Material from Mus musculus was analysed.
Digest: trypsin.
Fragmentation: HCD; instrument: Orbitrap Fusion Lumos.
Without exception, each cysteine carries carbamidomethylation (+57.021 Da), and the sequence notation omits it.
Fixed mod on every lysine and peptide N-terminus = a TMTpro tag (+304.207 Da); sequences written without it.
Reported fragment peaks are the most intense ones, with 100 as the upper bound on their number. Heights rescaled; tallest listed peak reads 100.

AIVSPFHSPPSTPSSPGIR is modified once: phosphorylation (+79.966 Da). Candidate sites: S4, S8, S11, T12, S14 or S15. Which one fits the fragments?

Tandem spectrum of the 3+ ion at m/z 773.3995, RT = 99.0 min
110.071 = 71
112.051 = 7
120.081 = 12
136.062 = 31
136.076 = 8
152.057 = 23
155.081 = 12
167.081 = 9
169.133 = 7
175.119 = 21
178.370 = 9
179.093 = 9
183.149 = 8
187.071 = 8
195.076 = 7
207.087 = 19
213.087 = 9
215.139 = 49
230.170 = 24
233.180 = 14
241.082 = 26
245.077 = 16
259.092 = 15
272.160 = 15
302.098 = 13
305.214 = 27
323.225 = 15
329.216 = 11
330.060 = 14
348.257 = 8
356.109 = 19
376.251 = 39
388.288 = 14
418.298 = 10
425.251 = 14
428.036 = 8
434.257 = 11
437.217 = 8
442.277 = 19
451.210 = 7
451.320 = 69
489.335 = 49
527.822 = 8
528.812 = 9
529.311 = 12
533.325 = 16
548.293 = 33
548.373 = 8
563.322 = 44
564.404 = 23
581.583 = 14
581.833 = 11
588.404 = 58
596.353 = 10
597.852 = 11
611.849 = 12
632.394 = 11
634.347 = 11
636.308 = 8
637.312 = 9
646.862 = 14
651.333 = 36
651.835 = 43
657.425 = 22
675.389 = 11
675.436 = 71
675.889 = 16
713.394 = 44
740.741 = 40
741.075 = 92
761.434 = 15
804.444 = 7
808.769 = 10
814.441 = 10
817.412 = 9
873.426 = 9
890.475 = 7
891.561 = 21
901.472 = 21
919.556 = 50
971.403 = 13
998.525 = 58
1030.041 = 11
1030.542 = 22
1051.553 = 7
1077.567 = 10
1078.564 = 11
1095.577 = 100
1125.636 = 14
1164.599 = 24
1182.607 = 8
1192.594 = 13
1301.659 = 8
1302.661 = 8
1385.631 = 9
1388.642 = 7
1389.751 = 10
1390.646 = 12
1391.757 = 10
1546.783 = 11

Localized to S8: AIVSPFHS(ph)PPSTPSSPGIR. Judged by y11++ at 548.293, y10 at 998.525 and y11 at 1095.577, the fit is to S8 and not to S11. There is a fit between b7++ at 528.812, b4 at 675.436 and b6 at 919.556 and S8, and none between b7++ at 528.812, b4 at 675.436 and b6 at 919.556 and S4. With the modification on S8 there is a fit to y11++ at 548.293, y10 at 998.525 and y11 at 1095.577; with it on T12 there is not.

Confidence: 99%
Fragment annotation: 175.12: y1, 442.28: y4, 529.31: y5, 713.39: y7, 814.44: y8, 901.47: y9, 998.53: y10, 1095.58: y11, 548.29: y11++, 376.25: b1, 489.34: b2, 588.40: b3, 675.44: b4, 919.56: b6, 528.81: b7++, 425.25: y4-NH3, 1077.57: y11-H2O, 1164.60: y12-H3PO4, 1301.66: y13-H3PO4, 651.33: y13-H3PO4++, 657.43: b4-H2O, 1125.64: b8-H3PO4, 563.32: b8-H3PO4++, 1302.66: b9-H2O, 611.85: b9-H3PO4++, 651.84: b9-H2O++, 348.26: a1, 891.56: a6, 740.74: p-H3PO4+++, 155.08: internal PG, 110.07: Imm-H, 120.08: Imm-F, 305.21: intact tag, 741.08: p-H3PO4+++ isotope, 1078.56: y11-H2O isotope